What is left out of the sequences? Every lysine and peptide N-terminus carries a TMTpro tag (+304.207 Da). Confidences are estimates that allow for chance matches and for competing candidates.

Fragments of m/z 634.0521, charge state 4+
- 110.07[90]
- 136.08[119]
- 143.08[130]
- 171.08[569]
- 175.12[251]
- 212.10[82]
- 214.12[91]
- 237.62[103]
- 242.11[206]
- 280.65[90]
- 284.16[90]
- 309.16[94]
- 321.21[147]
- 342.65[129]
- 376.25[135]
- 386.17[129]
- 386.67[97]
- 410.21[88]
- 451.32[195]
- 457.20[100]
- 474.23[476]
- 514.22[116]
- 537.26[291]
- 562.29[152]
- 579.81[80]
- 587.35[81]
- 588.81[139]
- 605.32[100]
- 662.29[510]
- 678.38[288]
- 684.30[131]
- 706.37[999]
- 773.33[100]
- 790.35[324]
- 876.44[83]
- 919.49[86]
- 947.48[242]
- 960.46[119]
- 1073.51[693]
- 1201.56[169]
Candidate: GDTGAP(ox)GAP(ox)GSQGAP(ox)GLQGMP(ox)GER (prob. 0.40)
Precursor neutral mass: 2532.179 Da
Fragment annotation: 175.12 (y1+ +R); 474.23 (y4+ +P(ox)GE); 237.62 (y4++); 662.29 (y6+ +GM); 790.35 (y7+ +Q); 960.46 (y9+ +GL); 1073.51 (y10+ +P(ox)); 537.26 (y10++); 1201.56 (y12+ +GA); 706.37 (b5+); 876.44 (b7+ +P(ox)G); 947.48 (b8+ +A); 457.20 (y4-NH3+); 773.33 (y7-NH3+); 386.67 (y7-H2O++); 678.38 (a5+); 919.49 (a8+); 143.08 (P(ox)G-CO internal); 171.08 (P(ox)G internal); 242.11 (GAP(ox) internal); 284.16 (P(ox)GL internal); 386.17 (P(ox)GSQ internal); 514.22 (P(ox)GSQGA internal)

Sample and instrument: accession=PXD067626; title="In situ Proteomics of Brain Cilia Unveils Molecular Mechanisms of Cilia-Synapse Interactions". Organism of origin: Mus musculus. The sample: extract: streptavidin-enriched biotinylated proteins; fraction: fraction 3. Proteolysis was carried out with trypsin. Which fragmentation method? HCD.